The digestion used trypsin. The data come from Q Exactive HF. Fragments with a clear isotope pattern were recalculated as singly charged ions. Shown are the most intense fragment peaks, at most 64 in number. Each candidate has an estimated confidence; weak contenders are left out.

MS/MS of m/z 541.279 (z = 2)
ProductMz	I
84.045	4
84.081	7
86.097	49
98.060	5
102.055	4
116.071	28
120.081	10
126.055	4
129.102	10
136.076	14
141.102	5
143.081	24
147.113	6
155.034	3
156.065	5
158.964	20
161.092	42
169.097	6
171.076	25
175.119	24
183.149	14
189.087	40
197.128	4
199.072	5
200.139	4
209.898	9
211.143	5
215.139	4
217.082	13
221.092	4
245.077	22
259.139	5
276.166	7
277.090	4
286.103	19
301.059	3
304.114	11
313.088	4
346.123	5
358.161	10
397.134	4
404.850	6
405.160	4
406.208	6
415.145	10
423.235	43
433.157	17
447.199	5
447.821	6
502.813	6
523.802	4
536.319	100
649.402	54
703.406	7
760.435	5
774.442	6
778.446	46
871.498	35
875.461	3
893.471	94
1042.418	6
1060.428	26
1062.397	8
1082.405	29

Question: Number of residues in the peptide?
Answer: Number of residues: 9.

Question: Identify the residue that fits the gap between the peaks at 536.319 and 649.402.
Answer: Gap 113.083: leucine or isoleucine (L/I), residue mass 113.084.

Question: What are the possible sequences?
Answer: STDEIIFTR (almost certain, 99%)

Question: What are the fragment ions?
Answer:
84.05,imm. E-H2O
86.10,imm. L/I
102.06,imm. E
120.08,imm. F
161.09,a2
171.08,b2-H2O
175.12,y1
189.09,b2
199.07,internal TD-H2O
217.08,internal TD
245.08,internal DE
259.14,y2-NH3
276.17,y2
286.10,b3-H2O
304.11,b3
346.12,internal TDE
358.16,internal DEI
405.16,a4
406.21,y3-NH3
415.15,b4-H2O
423.24,y3
433.16,b4
536.32,y4
649.40,y5
760.44,y6-H2O
778.45,y6
875.46,y7-H2O
893.47,y7

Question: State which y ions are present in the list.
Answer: y1, y2, y3, y4, y5, y6 and y7.

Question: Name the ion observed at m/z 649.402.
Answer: The peak at m/z 649.402 is assigned to y5, which represents the last 5 residues (IIFTR), charge 1+.

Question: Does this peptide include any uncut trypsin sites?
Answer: Count: 0.

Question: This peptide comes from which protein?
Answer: cysteine desulfurase (sufS, A0A060HFV0), residues 89 to 97.